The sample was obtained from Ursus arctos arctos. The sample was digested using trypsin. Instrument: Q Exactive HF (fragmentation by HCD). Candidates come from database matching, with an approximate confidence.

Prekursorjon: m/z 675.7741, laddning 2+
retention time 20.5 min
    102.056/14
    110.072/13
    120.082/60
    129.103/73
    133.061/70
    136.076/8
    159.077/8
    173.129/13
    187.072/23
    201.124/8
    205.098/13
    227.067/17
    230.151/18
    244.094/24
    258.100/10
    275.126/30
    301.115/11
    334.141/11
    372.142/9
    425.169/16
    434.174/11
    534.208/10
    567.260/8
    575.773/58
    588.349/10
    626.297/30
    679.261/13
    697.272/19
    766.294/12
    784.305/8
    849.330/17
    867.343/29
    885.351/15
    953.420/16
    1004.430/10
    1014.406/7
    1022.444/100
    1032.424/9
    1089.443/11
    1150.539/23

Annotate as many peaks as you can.
ion	m/z
immonium E	102.056
immonium H	110.072
immonium F	120.082
y1	133.061
immonium Y	136.076
int(GE-CO)	159.077
int(GE)	187.072
int(FG)	205.098
y2-H2O	244.094
b2	275.126
y3-H2O	301.115
int(FGE)	334.141
b3-H2O	372.142
b8-H2O(2+)	434.174
b5	534.208
b6-H2O	679.261
b6	697.272
b7-H2O	766.294
b7	784.305
b8-H2O	867.343
b8	885.351
a9	1004.430
b9-H2O	1014.406
b9	1032.424
b10	1089.443

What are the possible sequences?
HHDGSYSTFGEN (confidence 99%)

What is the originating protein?
Alpha-2-macroglobulin (A2M, A0A452R4E0, Ursus americanus), residues 1026 to 1037 (not unique: other genes encoding it, 2).

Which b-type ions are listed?
b2, b5, b6, b7, b8, b9 and b10.